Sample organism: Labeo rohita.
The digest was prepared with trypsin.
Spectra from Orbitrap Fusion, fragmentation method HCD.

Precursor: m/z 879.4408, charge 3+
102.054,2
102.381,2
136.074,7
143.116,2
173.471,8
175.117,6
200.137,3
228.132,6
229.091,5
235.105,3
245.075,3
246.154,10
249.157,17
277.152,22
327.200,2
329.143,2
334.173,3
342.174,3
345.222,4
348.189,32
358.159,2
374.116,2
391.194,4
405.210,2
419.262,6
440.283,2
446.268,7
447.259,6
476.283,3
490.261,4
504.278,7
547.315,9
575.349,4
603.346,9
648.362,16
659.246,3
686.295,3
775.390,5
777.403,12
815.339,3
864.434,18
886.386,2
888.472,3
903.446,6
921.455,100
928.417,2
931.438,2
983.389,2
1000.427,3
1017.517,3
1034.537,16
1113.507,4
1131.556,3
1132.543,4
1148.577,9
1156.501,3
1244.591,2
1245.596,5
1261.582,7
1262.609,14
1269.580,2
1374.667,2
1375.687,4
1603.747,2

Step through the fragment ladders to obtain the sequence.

For precursor m/z 879.4408 and charge 3+: neutral mass 2635.301 Da.

In the y series, reading runs from the C-terminus and begins at water plus a proton (19.018):
y1 175.117: +156.099 = R
y2 246.154: +71.037 = A
y3 345.222: +99.068 = V
y4 446.268: +101.046 = T
y5 547.315: +101.047 = T
y6 648.362: +101.047 = T
y7 777.403: +129.041 = E
y8 864.434: +87.031 = S
y9 921.455: +57.021 = G
y10 1034.537: +113.082 = L/I
y11 1148.577: +114.040 = N
From the last y ion to the whole peptide (MH+): 1487.73 = a gap (residues unknown)

b series, read from the N-terminus, beginning at a proton (1.007):
b2 277.152: +276.145 = a gap that fits L/I + Y (order open)
b3 348.189: +71.037 = A
b4 447.259: +99.070 = V
b5 504.278: +57.019 = G
b6 603.346: +99.068 = V
b8 775.390: +172.044 = a gap that fits D + G (order open)
b9 888.472: +113.082 = L/I
b10 1017.517: +129.045 = E
b11 1132.543: +115.026 = D
b12 1261.582: +129.039 = E
b13 1374.667: +113.085 = L/I

Across the two ladders, b 1374.667 to the complement of y 1148.577: 114.07 = N

Sequence with mass gaps: (276.145 Da)AVGV(172.044 Da)LEDELNNLGSETTTVAR. I and L are not distinguished.

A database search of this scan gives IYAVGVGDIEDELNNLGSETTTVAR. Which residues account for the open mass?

IY accounts for the 276.145 gap (calc. 276.147).
GD accounts for the 172.044 gap (calc. 172.048).
Peptide mass: 2635.298 Da (calculated).

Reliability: very strong
What each peak is: y1 +R = 175.117, y2 +A = 246.154, y3 +V = 345.222, y4 +T = 446.268, y5 +T = 547.315, y6 +T = 648.362, y7 +E = 777.403, y8 +S = 864.434, y9 +G = 921.455, y10 +L = 1034.537, y11 +N = 1148.577, b2 +IY = 277.152, b3 +A = 348.189, b4 +V = 447.259, b5 +G = 504.278, b6 +V = 603.346, b8 +GD = 775.390, b9 +I = 888.472, b10 +E = 1017.517, b11 +D = 1132.543, b12 +E = 1261.582, b13 +L = 1374.667, y9-H2O = 903.446, y11-NH3 = 1131.556, y12-NH3 = 1245.596, a2 = 249.157, a4 = 419.262, a5 = 476.283, a6 = 575.349, int(LN-CO) = 200.137, int(LN) = 228.132, int(NN) = 229.091, int(YA) = 235.105, int(ED) = 245.075, int(AVGV) = 327.200, int(GVGD) = 329.143, int(YAV) = 334.173, int(LNN) = 342.174, int(DIE) = 358.159, int(EDE) = 374.116, int(YAVG) = 391.194, immonium E = 102.054, immonium Y = 136.074